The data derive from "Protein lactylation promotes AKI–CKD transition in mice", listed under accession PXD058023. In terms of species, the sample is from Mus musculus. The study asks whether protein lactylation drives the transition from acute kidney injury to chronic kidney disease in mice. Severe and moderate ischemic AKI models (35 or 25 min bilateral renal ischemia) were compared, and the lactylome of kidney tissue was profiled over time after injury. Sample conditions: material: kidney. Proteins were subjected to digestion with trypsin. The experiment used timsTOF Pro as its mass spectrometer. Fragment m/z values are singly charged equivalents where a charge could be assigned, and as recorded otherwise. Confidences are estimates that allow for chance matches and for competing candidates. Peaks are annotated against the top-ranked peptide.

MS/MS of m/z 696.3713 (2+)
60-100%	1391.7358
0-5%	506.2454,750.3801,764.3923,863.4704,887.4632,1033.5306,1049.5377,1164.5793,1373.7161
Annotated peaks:
750.3801 → y5
863.4704 → y6 +L
1049.5377 → y7 +W
1164.5793 → y8 +D
1391.7358 → prec
Leading candidate: KVDWLTEK[hydroxyisobutyryl]MR
Match confidence: 0.35
Measured neutral mass: 1390.728 Da